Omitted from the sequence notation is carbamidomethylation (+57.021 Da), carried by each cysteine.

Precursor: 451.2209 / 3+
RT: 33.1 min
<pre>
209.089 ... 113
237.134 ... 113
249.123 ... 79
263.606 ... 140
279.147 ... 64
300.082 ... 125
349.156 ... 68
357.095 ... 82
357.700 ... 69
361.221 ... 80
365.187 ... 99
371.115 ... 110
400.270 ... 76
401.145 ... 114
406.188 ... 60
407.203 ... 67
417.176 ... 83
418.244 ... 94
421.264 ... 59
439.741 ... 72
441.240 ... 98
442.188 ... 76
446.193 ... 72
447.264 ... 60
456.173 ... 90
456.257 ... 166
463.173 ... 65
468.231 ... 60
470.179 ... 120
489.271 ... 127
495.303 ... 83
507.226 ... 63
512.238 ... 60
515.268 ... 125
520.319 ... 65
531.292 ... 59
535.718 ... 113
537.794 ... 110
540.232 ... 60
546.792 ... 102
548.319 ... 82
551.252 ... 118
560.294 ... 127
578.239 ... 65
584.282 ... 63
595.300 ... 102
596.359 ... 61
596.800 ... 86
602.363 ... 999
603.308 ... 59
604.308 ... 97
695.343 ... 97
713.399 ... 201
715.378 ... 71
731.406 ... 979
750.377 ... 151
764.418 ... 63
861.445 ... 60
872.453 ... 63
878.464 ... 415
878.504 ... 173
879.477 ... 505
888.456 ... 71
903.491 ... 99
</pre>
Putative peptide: GSDDVFEGEIRK
Chance of being right: 0.99
Modified residues: none
Formula: C57H90N16O22
Share of listed intensity explained: 42%
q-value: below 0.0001
Species: Flavobacterium johnsoniae
Observed mass: 1350.641 Da
Order not fixed by the main ion series: G1-S2, G8-K12
Matched peaks:
m/z 602.363: y5
m/z 731.406: y6
m/z 878.464: y7
m/z 713.399: y6-H2O
m/z 456.257: int. GEIR
m/z 489.271: y8(2+)
m/z 546.792: y9(2+)
m/z 595.300: y10-H2O(2+)
m/z 604.308: y10(2+)
m/z 456.173: b5-H2O
m/z 439.741: y7(2+)
m/z 357.700: y6-NH3(2+)
m/z 861.445: y7-NH3

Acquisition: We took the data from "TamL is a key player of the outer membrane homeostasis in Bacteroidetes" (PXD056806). Organism(s): Flavobacterium johnsoniae. Sample details: medium: CYE medium. Proteolysis: trypsin. Instrument used: timsTOF Pro.